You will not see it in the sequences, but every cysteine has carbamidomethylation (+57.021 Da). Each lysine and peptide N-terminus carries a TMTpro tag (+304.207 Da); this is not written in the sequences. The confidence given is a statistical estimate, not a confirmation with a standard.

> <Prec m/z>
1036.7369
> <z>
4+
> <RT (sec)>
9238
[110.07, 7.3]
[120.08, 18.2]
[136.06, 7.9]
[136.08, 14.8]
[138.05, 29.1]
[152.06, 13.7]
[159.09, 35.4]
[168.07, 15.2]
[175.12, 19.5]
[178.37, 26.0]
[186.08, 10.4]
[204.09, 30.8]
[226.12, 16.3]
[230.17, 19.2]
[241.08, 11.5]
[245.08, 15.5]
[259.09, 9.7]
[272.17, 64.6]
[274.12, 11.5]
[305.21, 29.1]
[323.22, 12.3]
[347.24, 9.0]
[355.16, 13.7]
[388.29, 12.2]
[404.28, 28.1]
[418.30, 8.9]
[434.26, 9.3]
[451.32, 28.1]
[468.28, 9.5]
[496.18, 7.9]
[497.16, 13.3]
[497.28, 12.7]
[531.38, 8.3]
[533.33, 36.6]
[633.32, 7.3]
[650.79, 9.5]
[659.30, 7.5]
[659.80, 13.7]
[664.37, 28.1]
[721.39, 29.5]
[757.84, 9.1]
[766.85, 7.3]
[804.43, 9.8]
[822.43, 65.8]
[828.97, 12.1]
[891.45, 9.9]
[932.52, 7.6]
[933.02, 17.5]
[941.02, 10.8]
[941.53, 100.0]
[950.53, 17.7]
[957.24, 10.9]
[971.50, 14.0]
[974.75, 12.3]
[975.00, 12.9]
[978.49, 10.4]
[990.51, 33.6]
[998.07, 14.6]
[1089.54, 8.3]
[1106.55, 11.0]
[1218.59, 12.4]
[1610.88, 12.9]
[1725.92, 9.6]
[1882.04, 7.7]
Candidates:
1) VEMGTSS[+79.9663]QNDVDMSWIPQETLNQINKAS[+79.9663]PR, unlikely
2) VEMGTS[+79.9663]SQNDVDMSWIPQETLNQINKAS[+79.9663]PR, unlikely
3) VEMGTSSQNDVDMS[+79.9663]WIPQETLNQINKAS[+79.9663]PR, unlikely
The fragments leave the site open.
Neutral mass: 4142.918 Da
Matched peaks (best match): 159.09 -> immonium W; 175.12 -> y1+; 226.12 -> int(PQ); 272.17 -> y2+; 274.12 -> int(SW); 305.21 -> intact tag; 355.16 -> int(PQE); 404.28 -> b1+; 533.33 -> b2+; 664.37 -> b3+; 721.39 -> b4+; 804.43 -> b5-H2O+; 822.43 -> b5+; 828.97 -> y12-H3PO4++; 891.45 -> b6-H2O+; 941.53 -> y14-H3PO4++; 978.49 -> b7-H3PO4+; 990.51 -> y14++; 998.07 -> y15-H3PO4++; 1106.55 -> b8-H3PO4+; 1882.04 -> y14-H3PO4+

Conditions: Sample source (organism): Mus musculus. The sample: material: pancreas tissue; extract: phosphopeptide enrichment (Fe-NTA). Digested with trypsin. Instrument = Orbitrap Fusion Lumos; fragmentation = HCD.